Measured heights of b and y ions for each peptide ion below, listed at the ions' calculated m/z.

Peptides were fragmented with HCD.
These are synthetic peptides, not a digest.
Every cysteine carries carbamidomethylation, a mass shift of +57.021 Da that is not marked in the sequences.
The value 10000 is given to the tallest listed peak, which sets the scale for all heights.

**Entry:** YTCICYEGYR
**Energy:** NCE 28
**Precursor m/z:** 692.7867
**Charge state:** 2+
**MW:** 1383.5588
#peak_mz|int|Ion
175.1190|500|y1
265.1183|1500|b2
338.1823|200|y2
395.2037|1700|y3
424.1738|300|y6^2
425.1489|1600|b3
480.7158|100|y7^2
524.2463|1400|y4
538.2330|300|b4
560.7311|1899|y8^2
611.2550|600|y9^2
687.3097|2800|y5
698.2637|100|b5
847.3403|10000|y6
960.4244|4600|y7
1120.4551|5698|y8
1221.5027|1100|y9
END

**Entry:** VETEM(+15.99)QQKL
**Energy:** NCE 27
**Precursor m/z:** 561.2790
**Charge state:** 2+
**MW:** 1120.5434
#peak_mz|int|Ion
132.1019|200|y1
229.1183|5898|b2
260.1969|1801|y2
330.1660|600|b3
388.2554|400|y3
447.2235|1300|y7^2
459.2086|200|b4
495.7317|200|b8^2
511.7448|500|y8^2
516.3140|400|y4
606.2440|300|b5
663.3494|1500|y5
734.3026|400|b6
792.3920|1500|y6
862.3611|700|b7
893.4397|10000|y7
1022.4823|2000|y8
END

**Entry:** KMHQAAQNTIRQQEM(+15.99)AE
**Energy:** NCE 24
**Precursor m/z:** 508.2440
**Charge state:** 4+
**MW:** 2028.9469
#peak_mz|int|Ion
148.0604|6138|y1
219.0975|3635|y2
263.1338|227|b4^2
298.6523|341|b5^2
334.1709|341|b6^2
337.4994|227|b9^3
366.1329|454|y3
397.2016|227|b3
398.2001|682|b7^2
427.2278|454|b11^3
455.2216|682|b8^2
469.9140|341|b12^3
505.7455|1932|b9^2
512.6002|2046|b13^3
555.6144|7500|b14^3
562.2875|341|b10^2
604.6262|10000|b15^3
628.3052|1591|b16^3
640.3380|454|b11^2
667.3344|227|b6
704.3673|341|b12^2
768.3966|795|b13^2
832.9179|2727|b14^2
906.4356|909|b15^2
END

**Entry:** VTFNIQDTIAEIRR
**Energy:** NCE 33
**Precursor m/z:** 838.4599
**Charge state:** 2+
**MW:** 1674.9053
#peak_mz|int|Ion
175.1190|7100|y1
201.1234|2500|b2
331.2201|600|y2
348.1918|400|b3
429.7614|7202|y7^2
444.3041|3401|y3
462.2347|4399|b4
487.2749|600|y8^2
551.3042|900|y9^2
573.3467|600|y4
575.3188|2800|b5
607.8462|1400|y10^2
644.3839|1400|y5
664.8677|2400|y11^2
703.3774|400|b6
738.4019|4900|y12^2
757.4679|800|y6
788.9257|3101|y13^2
818.4043|2300|b7
858.5156|10000|y7
919.4520|200|b8
973.5425|2000|y8
1032.5360|200|b9
1101.6011|2900|y9
1103.5731|100|b10
1214.6852|800|y10
1328.7281|500|y11
1475.7965|200|y12
1501.8009|1600|b13
END

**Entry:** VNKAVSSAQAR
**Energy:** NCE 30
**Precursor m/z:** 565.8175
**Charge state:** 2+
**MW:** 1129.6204
#peak_mz|int|Ion
175.1190|800|y1
214.1186|1600|b2
342.2136|1100|b3
413.2507|3999|b4
445.2518|600|y4
459.2618|6899|y9^2
512.3191|1700|b5
516.2833|3000|y10^2
532.2838|1300|y5
619.3158|7300|y6
718.3842|7798|y7
789.4213|10000|y8
917.5163|2200|y9
END

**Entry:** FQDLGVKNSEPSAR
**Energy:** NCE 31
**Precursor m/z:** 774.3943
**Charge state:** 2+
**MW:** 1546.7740
#peak_mz|int|Ion
175.1190|1801|y1
246.1561|300|y2
276.1343|4800|b2
333.1881|300|y3
391.1612|8901|b3
430.2408|10000|y4
444.7303|800|y8^2
494.2645|400|y9^2
504.2453|600|b4
522.7753|1300|y10^2
559.2834|1200|y5
561.2667|1400|b5
579.3173|6899|y11^2
636.8307|5098|y12^2
646.3155|3000|y6
660.3351|1500|b6
700.8600|2300|y13^2
760.3584|8501|y7
788.4301|200|b7
888.4534|10000|y8
902.4730|500|b8
987.5218|2500|y9
989.5051|200|b9
1044.5432|9902|y10
1118.5476|1899|b10
1157.6273|2100|y11
1272.6543|5601|y12
1373.6696|200|b13
END

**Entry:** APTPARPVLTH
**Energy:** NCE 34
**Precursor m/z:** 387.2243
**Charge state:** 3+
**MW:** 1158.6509
#peak_mz|int|Ion
156.0768|10000|y1
169.0972|1600|b2
257.1244|2200|y2
270.1448|200|b3
370.2085|300|y3
397.2376|700|y7^2
445.7640|5498|y8^2
496.2878|1400|y9^2
566.3297|400|y5
793.4679|500|y7
890.5207|1000|y8
991.5684|200|y9
END

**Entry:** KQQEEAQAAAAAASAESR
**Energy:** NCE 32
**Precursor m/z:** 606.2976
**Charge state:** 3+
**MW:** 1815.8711
#peak_mz|int|Ion
175.1190|700|y1
257.1608|400|b2
262.1510|2200|y2
310.6536|100|y6^2
322.1559|400|b5^2
357.6745|1100|b6^2
381.6907|100|y8^2
385.2194|400|b3
391.1936|1100|y3
421.7038|3201|b7^2
457.2223|7700|b8^2
462.2307|2700|y4
492.7409|6201|b9^2
514.2620|1000|b4
528.2595|4600|b10^2
549.2627|7002|y5
563.7780|1801|b11^2
599.2966|600|b12^2
620.2998|10000|y6
643.3046|1500|b5
678.3311|200|b14^2
691.3369|9502|y7
714.3417|1700|b6
762.3741|7300|y8
833.4112|5601|y9
842.4003|2600|b7
904.4483|1899|y10
913.4374|2300|b8
975.4854|800|y11
984.4745|1700|b9
1055.5116|1000|b10
1126.5487|300|b11
END

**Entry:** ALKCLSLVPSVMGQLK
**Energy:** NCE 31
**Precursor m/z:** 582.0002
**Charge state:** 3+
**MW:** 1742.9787
#peak_mz|int|Ion
147.1128|300|y1
185.1284|100|b2
260.1969|300|y2
337.1887|300|b6^2
430.2390|8901|y8^2
445.2769|1200|y4
479.7731|300|y9^2
576.3174|1700|y5
586.3381|300|b5
673.3702|1200|b6
675.3858|1700|y6
762.4178|2700|y7
786.4542|3799|b7
859.4706|10000|y8
885.5226|1500|b8
958.5390|100|y9
END

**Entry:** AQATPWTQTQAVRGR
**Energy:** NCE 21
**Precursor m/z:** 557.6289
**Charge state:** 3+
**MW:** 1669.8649
#peak_mz|int|Ion
200.1030|2600|b2
271.1401|800|b3
372.1878|1000|b4
601.8231|200|y10^2
650.3495|6499|y11^2
700.8733|2700|y12^2
736.3918|10000|y13^2
END